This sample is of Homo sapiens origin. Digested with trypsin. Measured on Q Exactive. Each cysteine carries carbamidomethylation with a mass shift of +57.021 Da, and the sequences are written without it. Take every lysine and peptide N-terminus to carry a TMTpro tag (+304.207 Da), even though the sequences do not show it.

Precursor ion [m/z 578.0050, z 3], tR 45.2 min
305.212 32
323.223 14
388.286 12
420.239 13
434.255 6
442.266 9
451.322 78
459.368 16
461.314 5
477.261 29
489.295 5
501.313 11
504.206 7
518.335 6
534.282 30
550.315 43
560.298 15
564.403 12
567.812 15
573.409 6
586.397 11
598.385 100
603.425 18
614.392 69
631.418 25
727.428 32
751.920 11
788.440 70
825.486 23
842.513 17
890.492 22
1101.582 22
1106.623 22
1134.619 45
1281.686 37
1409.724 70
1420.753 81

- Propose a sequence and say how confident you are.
  RGIPNYEFK 0.99

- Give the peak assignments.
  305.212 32 intact tag
323.223 14 n/a
388.286 12 n/a
420.239 13 n/a
434.255 6 n/a
442.266 9 n/a
451.322 78 y1
459.368 16 n/a
461.314 5 b1
477.261 29 n/a
489.295 5 n/a
501.313 11 b2-NH3
504.206 7 internal PNYE
518.335 6 b2
534.282 30 n/a
550.315 43 n/a
560.298 15 n/a
564.403 12 n/a
567.812 15 b7++
573.409 6 n/a
586.397 11 n/a
598.385 100 y2
603.425 18 a3
614.392 69 b3-NH3
631.418 25 b3
727.428 32 y3
751.920 11 n/a
788.440 70 n/a
825.486 23 b5-NH3
842.513 17 b5
890.492 22 y4
1101.582 22 y6
1106.623 22 a7
1134.619 45 b7
1281.686 37 b8
1409.724 70 n/a
1420.753 81 n/a

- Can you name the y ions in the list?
  y1, y2, y3, y4 and y6.

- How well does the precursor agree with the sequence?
  Compared with the calculated m/z (578.0061), the error amounts to -1.9 ppm.

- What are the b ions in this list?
  b1, b2, b3, b5, b7 and b8.